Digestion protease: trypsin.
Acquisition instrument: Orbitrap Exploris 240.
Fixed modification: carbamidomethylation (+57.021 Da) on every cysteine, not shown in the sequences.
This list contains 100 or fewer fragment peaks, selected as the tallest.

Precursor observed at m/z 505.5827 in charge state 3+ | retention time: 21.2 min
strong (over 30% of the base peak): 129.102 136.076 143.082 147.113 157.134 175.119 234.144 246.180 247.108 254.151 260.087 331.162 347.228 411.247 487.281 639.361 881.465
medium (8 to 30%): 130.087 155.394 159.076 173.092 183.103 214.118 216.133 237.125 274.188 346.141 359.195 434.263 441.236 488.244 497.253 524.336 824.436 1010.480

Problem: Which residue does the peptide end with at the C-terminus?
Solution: The residue is arginine (R).

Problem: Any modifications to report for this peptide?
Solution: None to report.

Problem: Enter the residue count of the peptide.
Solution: It contains 14 residues.

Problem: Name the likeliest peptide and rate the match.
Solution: QYAAAEGGQDLHVR
Match probability: 99%

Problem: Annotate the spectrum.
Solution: 175.119 y1 | 274.188 y2 | 411.247 y3 | 524.336 y4 | 639.361 y5 | 824.436 y7 | 881.465 y8 | 441.236 y8(2+) | 254.151 y4-NH3(2+) | 346.141 b3-NH3 | 214.118 int(AAA) | 136.076 imm Y

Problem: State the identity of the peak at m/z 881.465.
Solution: m/z 881.465: y8, the last 8 residues (GGQDLHVR), charge 1+.

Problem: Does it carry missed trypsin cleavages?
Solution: None.